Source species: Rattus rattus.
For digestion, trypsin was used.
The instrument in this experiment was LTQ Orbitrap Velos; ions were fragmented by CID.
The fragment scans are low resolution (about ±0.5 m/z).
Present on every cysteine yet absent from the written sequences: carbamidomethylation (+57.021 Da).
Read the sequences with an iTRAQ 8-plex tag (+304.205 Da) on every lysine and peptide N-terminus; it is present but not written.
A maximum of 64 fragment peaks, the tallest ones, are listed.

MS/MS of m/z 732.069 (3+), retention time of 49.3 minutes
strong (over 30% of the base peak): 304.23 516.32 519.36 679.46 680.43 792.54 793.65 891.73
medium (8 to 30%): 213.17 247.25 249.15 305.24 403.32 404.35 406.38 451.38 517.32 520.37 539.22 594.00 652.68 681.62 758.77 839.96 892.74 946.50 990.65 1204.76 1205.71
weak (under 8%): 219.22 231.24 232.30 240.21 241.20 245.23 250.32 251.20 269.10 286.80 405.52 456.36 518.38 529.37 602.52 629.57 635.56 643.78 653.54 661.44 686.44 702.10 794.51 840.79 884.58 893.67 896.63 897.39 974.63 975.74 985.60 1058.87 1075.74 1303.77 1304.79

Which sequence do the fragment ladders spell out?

The precursor's neutral mass is 2193.185 Da, given m/z 732.069 and charge 3+.

Stepping through the y ions from the C-terminus, beginning from water plus a proton (19.018):
y2 304.23: +285.21 = possibly E + R, or V + W (order not shown)
y3 403.32: +99.09 = V
y4 516.32: +113.00 = L/I
y5 679.46: +163.14 = Y
y6 792.54: +113.08 = L/I
y7 891.73: +99.19 = V
y8 990.65: +98.92 = V
From the final y ion to the full peptide (MH+): 1203.54 = a gap (residues unknown)

The b series goes from the N-terminus, and its starting value is a proton (1.007):
b1 406.38: +405.37 = T with the terminal +304.21
b2 519.36: +112.98 = L/I
b 974.63: +455.27 = a gap (residues unknown)
b 1075.74: +101.11 = T
b 1204.76: +129.02 = E
b 1303.77: +99.01 = V

Sequence with mass gaps: TL<455.27>TEVVLYLV<285.21>. Leu and Ile weigh the same, so both are written L.

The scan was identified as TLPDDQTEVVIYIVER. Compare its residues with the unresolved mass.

PDDQ accounts for the 455.27 gap (calc. 455.165).
ER accounts for the 285.21 gap (calc. 285.144).
Total: 2193.184 Da calculated, 2193.185 Da from the precursor.

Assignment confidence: 99%
Assignments:
mz,ion
679.46,y(5)
792.54,y(6)
516.32,y(4)
304.23,y(2)
519.36,b(2)
680.43,y(5) 13C
891.73,y(7)
793.65,y(6) 13C
403.32,y(3)
892.74,y(7) 13C
1204.76,b(8)
652.68,b(9)^2+
517.32,y(4) 13C
946.50,b(14)^2+ or a(6)
594.00,b(8)-18^2+
520.37,b(2) 13C
990.65,y(8)
758.77,b(11)^2+
406.38,b(1)
1205.71,b(8) 13C
839.96,b(12)^2+
404.35,y(3) 13C
974.63,b(6)
702.10,b(10)^2+
1303.77,b(9)
975.74,b(6) 13C
1075.74,b(7)
661.44,y(5)-18
896.63,b(13)^2+